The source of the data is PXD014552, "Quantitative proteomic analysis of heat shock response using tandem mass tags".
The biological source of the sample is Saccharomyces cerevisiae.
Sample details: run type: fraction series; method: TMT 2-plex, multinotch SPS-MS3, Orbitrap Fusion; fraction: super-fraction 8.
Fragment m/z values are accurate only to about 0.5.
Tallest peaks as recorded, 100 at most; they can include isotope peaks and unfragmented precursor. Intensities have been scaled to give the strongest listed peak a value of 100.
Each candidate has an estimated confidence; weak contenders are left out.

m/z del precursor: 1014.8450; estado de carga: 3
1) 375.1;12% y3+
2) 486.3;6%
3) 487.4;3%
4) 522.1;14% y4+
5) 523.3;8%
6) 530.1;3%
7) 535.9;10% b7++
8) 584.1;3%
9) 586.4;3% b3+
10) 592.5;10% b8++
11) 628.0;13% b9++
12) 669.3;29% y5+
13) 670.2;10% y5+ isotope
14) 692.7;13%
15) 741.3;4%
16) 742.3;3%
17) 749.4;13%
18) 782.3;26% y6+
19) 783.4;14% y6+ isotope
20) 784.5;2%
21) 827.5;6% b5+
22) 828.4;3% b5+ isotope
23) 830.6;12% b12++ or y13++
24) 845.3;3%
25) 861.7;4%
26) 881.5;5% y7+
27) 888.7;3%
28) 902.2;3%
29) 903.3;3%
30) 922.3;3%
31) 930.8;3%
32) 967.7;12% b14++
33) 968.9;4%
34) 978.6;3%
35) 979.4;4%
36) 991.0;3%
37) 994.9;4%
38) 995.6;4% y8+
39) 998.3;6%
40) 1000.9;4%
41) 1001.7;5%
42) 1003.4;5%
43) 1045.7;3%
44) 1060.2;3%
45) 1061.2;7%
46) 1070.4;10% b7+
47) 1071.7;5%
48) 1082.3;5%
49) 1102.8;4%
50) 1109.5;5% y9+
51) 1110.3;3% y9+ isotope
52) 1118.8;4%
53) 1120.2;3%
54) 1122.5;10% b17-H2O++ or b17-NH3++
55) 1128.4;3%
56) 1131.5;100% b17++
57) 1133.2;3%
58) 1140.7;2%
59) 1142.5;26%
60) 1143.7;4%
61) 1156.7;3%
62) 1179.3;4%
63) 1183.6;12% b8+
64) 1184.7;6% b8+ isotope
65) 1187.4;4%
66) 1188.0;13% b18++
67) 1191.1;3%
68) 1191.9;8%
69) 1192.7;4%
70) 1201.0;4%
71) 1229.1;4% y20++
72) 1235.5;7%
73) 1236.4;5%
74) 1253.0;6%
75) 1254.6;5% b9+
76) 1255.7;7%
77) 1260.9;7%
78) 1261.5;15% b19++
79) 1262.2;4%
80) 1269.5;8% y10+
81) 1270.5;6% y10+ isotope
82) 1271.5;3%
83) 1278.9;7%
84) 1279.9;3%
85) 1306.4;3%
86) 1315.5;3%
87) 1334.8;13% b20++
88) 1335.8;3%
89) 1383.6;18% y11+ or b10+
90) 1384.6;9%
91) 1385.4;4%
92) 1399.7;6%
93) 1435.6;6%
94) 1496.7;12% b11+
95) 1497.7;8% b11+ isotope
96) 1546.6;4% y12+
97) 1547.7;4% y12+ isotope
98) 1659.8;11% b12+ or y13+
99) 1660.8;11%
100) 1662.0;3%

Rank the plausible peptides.
(tmt)-DLQQLNEIAELYNC(cam)NNVLFFEAR (99%)

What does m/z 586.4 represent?
That peak, m/z 586.4, is b3+: the first 3 residues (DLQ), charge 1+.

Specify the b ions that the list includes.
b3, b5, b7, b8, b9, b11, b14, b17, b18, b19 and b20.

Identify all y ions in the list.
y3, y4, y5, y6, y7, y8, y9, y10, y12 and y20.

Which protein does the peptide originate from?
Ribosome biogenesis protein BRX1 (BRX1, Q08235), residues 70 to 92.